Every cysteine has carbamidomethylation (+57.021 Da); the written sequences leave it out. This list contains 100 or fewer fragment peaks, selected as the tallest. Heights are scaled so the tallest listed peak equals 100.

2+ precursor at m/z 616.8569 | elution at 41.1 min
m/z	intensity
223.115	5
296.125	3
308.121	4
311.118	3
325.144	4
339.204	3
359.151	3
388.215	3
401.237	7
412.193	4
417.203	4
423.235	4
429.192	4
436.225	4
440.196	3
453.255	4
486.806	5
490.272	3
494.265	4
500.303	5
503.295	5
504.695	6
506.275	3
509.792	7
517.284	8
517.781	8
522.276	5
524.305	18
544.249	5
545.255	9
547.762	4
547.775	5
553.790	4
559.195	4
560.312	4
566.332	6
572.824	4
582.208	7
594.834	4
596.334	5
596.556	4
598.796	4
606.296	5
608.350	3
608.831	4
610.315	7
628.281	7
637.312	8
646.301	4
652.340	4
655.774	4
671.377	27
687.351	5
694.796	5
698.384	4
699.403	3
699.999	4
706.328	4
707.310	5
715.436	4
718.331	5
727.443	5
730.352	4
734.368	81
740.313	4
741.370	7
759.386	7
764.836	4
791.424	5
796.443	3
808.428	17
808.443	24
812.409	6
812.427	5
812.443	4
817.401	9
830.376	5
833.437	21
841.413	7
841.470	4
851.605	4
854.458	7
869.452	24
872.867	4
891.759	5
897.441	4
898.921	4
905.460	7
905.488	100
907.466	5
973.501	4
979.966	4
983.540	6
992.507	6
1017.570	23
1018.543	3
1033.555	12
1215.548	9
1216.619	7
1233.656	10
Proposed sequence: TILPHFYTLK, probability 99%
PTMs: none
Theoretical neutral mass: 1231.6965 Da
Error: +2.2 ppm
Explained intensity: 29%
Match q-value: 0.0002
Protein match: 3-hydroxyacyl-ACP dehydratase (D1632_00775, A0A3M7LEU7)
Observed mass: 1231.699 Da
Marked peaks: y4 524.305; y5 671.377; y6 808.443; y7 905.488; y7++ 453.255; y8++ 509.792; y9++ 566.332; b8 973.501; y6-NH3 791.424; b7-H2O 854.458; precursor-NH3++ 608.350; int(PHFY) 545.255; int(PHFYT) 646.301; int(PHFYTL) 759.386

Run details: The sample under study is from Chryseobacterium nematophagum. The sample: material: culture supernatant (secreted proteins); genotype: wild type; time: overnight culture; extract: TCA precipitation. The proteins were cleaved with trypsin. Recorded on timsTOF HT.